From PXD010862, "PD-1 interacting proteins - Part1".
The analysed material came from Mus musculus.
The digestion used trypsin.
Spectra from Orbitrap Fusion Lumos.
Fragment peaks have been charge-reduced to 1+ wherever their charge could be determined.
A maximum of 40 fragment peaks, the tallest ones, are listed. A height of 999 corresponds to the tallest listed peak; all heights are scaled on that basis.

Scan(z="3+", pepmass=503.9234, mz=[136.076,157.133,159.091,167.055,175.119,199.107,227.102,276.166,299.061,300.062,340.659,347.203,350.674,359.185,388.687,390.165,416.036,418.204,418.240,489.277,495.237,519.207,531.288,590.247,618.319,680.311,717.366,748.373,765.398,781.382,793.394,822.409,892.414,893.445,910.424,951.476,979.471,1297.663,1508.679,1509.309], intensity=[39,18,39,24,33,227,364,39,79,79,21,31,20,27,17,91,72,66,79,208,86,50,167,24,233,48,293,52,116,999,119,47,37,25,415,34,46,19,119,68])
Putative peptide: GDKHGNALWLNER
P(correct): 99%
Alternative assignments: none
PTMs: none
Formula: C65H100N22O20
Error: -0.0 ppm
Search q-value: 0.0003
Protein match: Propionyl-CoA carboxylase alpha chain, mitochondrial (Pcca, Q91ZA3)
Position in protein: 272-284
Measured neutral mass: 1508.748 Da
Termini: one end was not made by the enzyme
Matched peaks:
- imm W, 159.091
- y1+, 175.119
- b7++, 340.659
- y5-NH3++, 350.674
- y5++, 359.185
- b8-NH3++, 388.687
- y3+, 418.204
- y4+, 531.288
- b7+, 680.311
- y5+, 717.366
- a8+, 765.398
- b8+, 793.394
- a9+, 951.476
- b9+, 979.471